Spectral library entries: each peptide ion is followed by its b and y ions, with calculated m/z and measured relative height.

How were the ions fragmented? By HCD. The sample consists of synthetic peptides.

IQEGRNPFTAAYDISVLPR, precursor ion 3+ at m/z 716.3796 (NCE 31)
175.119 47 y_1+
242.150 26 b_2+
272.172 37 y_2+
349.683 7 b_6++
371.193 9 b_3+
385.256 24 y_3+
471.743 17 b_8++
484.324 32 y_4+
522.267 21 b_9++
557.786 15 b_10++
571.356 100 y_5+
584.315 18 b_5+
593.304 29 b_11++
684.440 64 y_6+
698.358 53 b_6+
732.349 26 b_13++
799.467 83 y_7+
832.407 9 b_15++
888.973 23 y_16++
942.479 30 b_8+
953.495 71 y_17++
962.531 93 y_8+
1017.524 28 y_18++
1033.568 44 y_9+
1043.527 17 b_9+
1104.605 33 y_10+
1114.564 23 b_10+
1185.601 21 b_11+
1205.652 36 y_11+
1463.691 9 b_13+

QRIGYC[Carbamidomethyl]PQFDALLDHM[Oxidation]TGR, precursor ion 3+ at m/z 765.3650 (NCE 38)
175.119 12 y_1+
232.140 14 y_2+
285.167 15 b_2+
309.145 11 y_5++
309.672 3 b_5++
333.188 20 y_3+
389.687 9 b_6++
398.251 3 b_3+
455.272 10 b_4+
479.742 4 y_8++
480.223 13 y_4+
502.243 8 b_8++
515.261 4 y_9++
575.777 3 b_9++
617.282 32 y_5+
618.336 57 b_5+
633.290 8 b_10++
732.309 21 y_6+
778.366 100 b_6+
845.393 17 y_7+
958.477 9 y_8+
1003.478 26 b_8+
1029.515 9 y_9+
1144.542 3 y_10+
1265.573 26 b_10+
1291.610 3 y_11+
1336.610 7 b_11+

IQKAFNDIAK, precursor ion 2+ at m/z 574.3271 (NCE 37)
147.113 79 y_1+
218.150 63 y_2+
242.150 45 b_2+
331.234 30 y_3+
409.214 8 b_7++
441.282 13 b_4+
446.261 15 y_4+
453.756 16 y_8++
560.304 29 y_5+
707.372 46 y_6+
778.409 100 y_7+
817.420 14 b_7+
906.504 92 y_8+
1034.563 9 y_9+

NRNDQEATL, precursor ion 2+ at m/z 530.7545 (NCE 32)
132.102 23 y_1+
233.150 58 y_2+
250.614 2 b_4++
271.151 7 b_2+
304.187 2 y_3+
314.644 9 b_5++
379.165 18 b_6++
385.194 4 b_3+
414.683 3 b_7++
465.207 12 b_8++
500.221 33 b_4+
628.280 39 b_5+
757.322 100 b_6+
828.359 88 b_7+
929.407 24 b_8+

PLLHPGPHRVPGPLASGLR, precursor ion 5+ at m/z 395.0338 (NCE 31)
144.605 1 y_2++
175.119 14 y_1+
211.144 9 b_2+
216.632 6 y_4++
231.147 1 b_4++
252.150 2 y_5++
279.674 1 b_5++
288.203 7 y_2+
308.184 5 b_6++
308.692 3 y_6++
324.228 4 b_3+
335.863 3 b_9+++
345.224 29 y_3+
357.219 1 y_7++
368.886 7 b_10+++
385.730 6 y_8++
401.237 5 b_11+++
420.244 100 b_12+++
420.583 72 y_12+++
432.257 57 y_4+
452.595 7 b_13+++
452.933 4 y_13+++
461.287 15 b_4+
490.289 2 b_14+++
503.291 34 b_9++
503.294 34 y_5+
504.292 9 y_15+++
552.825 7 b_10++
558.340 1 b_5+
601.351 1 b_11++
615.361 2 b_6+
616.378 8 y_6+
629.862 61 b_12++
630.370 41 y_12++
678.388 1 b_13++
678.897 1 y_13++
734.930 2 b_14++
770.449 1 b_15++
770.452 1 y_8+

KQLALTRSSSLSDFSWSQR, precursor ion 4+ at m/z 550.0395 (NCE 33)
175.119 47 y_1+
195.608 1 y_3++
257.161 6 b_2+
271.176 2 b_7+++
288.648 8 y_4++
303.178 13 y_2+
332.164 5 y_5++
370.245 6 b_3+
390.210 100 y_3+
405.698 4 y_6++
424.914 1 b_12+++
441.282 4 b_4+
493.293 5 b_9++
512.279 3 b_14+++
536.809 34 b_10++
541.290 11 b_15+++
554.366 2 b_5+
576.289 81 y_4+
593.351 16 b_11++
636.867 10 b_12++
663.321 62 y_5+
690.352 8 y_18+++
694.381 92 b_13++
767.915 12 b_14++
810.389 9 y_6+
811.431 7 b_15++
925.416 3 y_7+

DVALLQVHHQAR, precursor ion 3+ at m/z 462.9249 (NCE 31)
175.119 11 y_1+
215.103 47 b_2+
246.156 7 y_2+
256.140 2 y_4++
286.140 19 b_3+
324.670 15 y_5++
374.204 22 y_6++
374.215 22 y_3+
399.224 2 b_4+
438.233 16 y_7++
494.775 71 y_8++
511.274 57 y_4+
551.317 37 y_9++
586.836 100 y_10++
648.332 74 y_5+
747.401 45 y_6+
875.459 33 y_7+
988.544 13 y_8+